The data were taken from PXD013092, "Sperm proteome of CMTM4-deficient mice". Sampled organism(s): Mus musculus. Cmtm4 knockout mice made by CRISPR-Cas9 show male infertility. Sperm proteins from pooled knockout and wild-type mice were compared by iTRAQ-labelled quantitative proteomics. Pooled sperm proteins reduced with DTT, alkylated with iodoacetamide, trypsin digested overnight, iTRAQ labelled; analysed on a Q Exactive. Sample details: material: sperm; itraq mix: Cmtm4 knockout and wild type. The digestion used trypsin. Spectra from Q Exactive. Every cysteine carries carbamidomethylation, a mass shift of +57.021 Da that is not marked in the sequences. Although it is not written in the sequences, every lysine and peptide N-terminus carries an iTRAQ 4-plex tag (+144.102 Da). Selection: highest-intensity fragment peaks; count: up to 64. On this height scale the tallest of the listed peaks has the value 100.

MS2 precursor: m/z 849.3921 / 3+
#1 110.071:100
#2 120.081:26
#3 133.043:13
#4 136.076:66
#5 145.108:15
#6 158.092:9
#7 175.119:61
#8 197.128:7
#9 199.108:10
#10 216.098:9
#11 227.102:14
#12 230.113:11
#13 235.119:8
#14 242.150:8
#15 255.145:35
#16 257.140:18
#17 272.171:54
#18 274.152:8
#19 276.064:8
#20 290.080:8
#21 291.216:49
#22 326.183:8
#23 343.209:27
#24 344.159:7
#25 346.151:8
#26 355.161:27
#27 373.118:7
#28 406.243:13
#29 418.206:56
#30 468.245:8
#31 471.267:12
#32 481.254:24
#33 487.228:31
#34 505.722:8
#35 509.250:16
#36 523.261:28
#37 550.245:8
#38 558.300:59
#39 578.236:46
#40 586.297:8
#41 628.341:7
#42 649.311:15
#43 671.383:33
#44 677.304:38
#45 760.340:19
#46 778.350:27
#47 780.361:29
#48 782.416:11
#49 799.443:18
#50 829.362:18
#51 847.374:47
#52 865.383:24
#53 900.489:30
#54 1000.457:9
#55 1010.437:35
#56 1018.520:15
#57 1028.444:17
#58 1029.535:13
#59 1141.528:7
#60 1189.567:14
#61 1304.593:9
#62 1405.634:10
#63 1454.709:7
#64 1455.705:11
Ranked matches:
- GTN[+0.9840]CVTSYLTDCETQLSQAPR 0.95
Molecular formula: C101[13C]3H168N29[15N]O40S2; Calculated mass: 2545.1547 Da; Error: -0.1 ppm; Bonds covered: 18 of 20; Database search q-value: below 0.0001; Protein match: Fatty-acid amide hydrolase 1 (Faah, O08914); Residues: 110-130; Order not fixed by the main ion series: G1-N3
Fragment matches:
#1 110.071:100 "n/a"
#2 120.081:26 "n/a"
#3 133.043:13 "immonium C(cam)"
#4 136.076:66 "immonium Y"
#5 145.108:15 "whole tag"
#6 158.092:9 "y1-NH3"
#7 175.119:61 "y1"
#8 197.128:7 "n/a"
#9 199.108:10 "n/a"
#10 216.098:9 "int(SQ)"
#11 227.102:14 "n/a"
#12 230.113:11 "int(TQ)"
#13 235.119:8 "n/a"
#14 242.150:8 "int(QL)"
#15 255.145:35 "y2-NH3"
#16 257.140:18 "n/a"
#17 272.171:54 "y2"
#18 274.152:8 "n/a"
#19 276.064:8 "int(N[+0.9840]C)"
#20 290.080:8 "int(CE)"
#21 291.216:49 "n/a"
#22 326.183:8 "y3-NH3"
#23 343.209:27 "y3"
#24 344.159:7 "n/a"
#25 346.151:8 "n/a"
#26 355.161:27 "n/a"
#27 373.118:7 "n/a"
#28 406.243:13 "n/a"
#29 418.206:56 "b3"
#30 468.245:8 "n/a"
#31 471.267:12 "y4"
#32 481.254:24 "n/a"
#33 487.228:31 "n/a"
#34 505.722:8 "n/a"
#35 509.250:16 "n/a"
#36 523.261:28 "n/a"
#37 550.245:8 "a4"
#38 558.300:59 "y5"
#39 578.236:46 "b4"
#40 586.297:8 "n/a"
#41 628.341:7 "n/a"
#42 649.311:15 "a5"
#43 671.383:33 "y6"
#44 677.304:38 "b5"
#45 760.340:19 "b6-H2O"
#46 778.350:27 "b6"
#47 780.361:29 "n/a"
#48 782.416:11 "y7-NH3"
#49 799.443:18 "y7"
#50 829.362:18 "n/a"
#51 847.374:47 "b7-H2O"
#52 865.383:24 "b7"
#53 900.489:30 "y8"
#54 1000.457:9 "a8"
#55 1010.437:35 "b8-H2O"
#56 1018.520:15 "n/a"
#57 1028.444:17 "b8"
#58 1029.535:13 "y9"
#59 1141.528:7 "b9"
#60 1189.567:14 "y10"
#61 1304.593:9 "y11"
#62 1405.634:10 "y12"
#63 1454.709:7 "n/a"
#64 1455.705:11 "n/a"